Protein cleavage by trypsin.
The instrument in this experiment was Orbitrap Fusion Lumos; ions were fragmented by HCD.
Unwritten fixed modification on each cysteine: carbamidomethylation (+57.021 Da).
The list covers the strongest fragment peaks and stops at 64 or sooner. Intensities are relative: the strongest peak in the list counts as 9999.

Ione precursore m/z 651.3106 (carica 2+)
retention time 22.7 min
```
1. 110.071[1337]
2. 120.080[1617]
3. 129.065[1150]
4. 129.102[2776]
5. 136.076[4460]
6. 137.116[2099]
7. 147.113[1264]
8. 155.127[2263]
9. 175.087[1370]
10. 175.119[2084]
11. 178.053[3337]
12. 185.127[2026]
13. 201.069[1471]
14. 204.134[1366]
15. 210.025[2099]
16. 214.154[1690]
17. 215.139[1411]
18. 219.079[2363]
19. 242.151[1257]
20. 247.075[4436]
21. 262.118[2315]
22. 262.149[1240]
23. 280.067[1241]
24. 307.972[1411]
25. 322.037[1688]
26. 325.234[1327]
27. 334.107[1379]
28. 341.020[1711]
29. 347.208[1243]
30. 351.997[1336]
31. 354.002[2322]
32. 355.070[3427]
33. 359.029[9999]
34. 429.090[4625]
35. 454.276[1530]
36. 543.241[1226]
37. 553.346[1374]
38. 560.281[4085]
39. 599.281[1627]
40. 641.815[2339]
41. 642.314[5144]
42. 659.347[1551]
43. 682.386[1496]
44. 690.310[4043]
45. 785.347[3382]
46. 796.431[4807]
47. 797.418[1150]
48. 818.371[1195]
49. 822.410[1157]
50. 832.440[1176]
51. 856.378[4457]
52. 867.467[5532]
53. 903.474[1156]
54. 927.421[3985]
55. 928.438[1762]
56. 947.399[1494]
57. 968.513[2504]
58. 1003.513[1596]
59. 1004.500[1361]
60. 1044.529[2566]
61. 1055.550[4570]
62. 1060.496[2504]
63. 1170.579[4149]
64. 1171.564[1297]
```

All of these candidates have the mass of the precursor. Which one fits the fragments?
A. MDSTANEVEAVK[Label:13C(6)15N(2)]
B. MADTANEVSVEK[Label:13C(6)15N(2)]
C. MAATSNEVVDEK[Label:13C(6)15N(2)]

Option A. Matched b and y ions by option: 12 for A, 2 for B and 2 for C.

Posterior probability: 99%
Peak assignments: 155.127: y1+; 325.234: y3+; 454.276: y4+; 553.346: y5+; 682.386: y6+; 796.431: y7+; 867.467: y8+; 968.513: y9+; 1055.550: y10+; 1170.579: y11+; 247.075: b2+; 334.107: b3+; 137.116: y1-H2O+; 219.079: a2+; 642.314: prec-H2O++